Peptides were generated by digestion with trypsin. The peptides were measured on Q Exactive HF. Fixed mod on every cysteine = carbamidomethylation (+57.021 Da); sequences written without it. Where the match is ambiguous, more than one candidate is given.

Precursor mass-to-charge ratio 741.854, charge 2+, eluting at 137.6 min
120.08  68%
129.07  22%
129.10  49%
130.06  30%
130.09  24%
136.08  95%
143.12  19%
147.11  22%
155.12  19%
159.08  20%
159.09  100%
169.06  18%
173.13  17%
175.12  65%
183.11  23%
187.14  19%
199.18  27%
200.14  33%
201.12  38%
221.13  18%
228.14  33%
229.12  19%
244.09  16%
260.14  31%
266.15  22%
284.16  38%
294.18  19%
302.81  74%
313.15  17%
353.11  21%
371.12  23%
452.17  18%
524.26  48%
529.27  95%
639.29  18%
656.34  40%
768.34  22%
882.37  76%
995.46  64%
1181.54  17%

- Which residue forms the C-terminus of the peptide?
  The residue is arginine (R).

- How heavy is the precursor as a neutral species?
  Using (m/z − 1.00728) × 2, the mass is 1481.693 Da.

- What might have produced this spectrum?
  LSTWLNEDYWR (prob. 0.99)

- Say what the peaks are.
  175.12 is y1, 524.26 is y3, 639.29 is y4, 768.34 is y5, 882.37 is y6, 995.46 is y7, 1181.54 is y8, 201.12 is b2, 183.11 is b2-H2O, 284.16 is b3-H2O, 173.13 is a2, 200.14 is internal LN-CO, 228.14 is internal LN, 244.09 is internal NE, 136.08 is immonium Y, 159.09 is immonium W

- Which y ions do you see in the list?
  y1, y3, y4, y5, y6, y7 and y8.

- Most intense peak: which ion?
  The peak at m/z 159.09 is the ion immonium W, which here means the immonium ion of tryptophan.